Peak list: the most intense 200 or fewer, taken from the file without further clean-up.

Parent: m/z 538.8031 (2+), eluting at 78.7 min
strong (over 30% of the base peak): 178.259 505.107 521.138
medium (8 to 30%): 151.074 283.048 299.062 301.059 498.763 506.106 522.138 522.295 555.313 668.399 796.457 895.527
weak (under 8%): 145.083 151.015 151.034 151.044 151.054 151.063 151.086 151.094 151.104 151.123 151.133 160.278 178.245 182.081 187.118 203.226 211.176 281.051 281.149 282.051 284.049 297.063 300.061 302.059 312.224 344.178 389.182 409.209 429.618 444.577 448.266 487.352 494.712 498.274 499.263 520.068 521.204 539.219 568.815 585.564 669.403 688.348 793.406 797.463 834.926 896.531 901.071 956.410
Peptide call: AVIGDVLQVY
Match confidence: confident, 99%
Chemical formula: C50H81N11O15
Precursor error: +0.3 ppm
Share of listed intensity explained: 22%
Protein's organism: Homo sapiens
Residues whose order the peaks leave open: A1-I3, G4-V6
Peak labels: 182.08 y1, 281.15 y2, 409.21 y3, 522.30 y4, 555.31 b6, 668.40 b7, 669.40 b7 13C, 793.41 y7, 796.46 b8, 797.46 b8 13C, 895.53 b9, 896.53 b9 13C

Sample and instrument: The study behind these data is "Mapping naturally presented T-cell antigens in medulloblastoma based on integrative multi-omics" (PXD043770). In terms of species, the sample is from Homo sapiens. Recorded for this sample: material: brain tumor tissue; clinical group: medulloblastoma; extract: HLA class I immunoprecipitation (W6/32). Proteolytic digestion was not part of the sample preparation. MS instrument: Orbitrap Fusion Lumos | fragmentation: CID.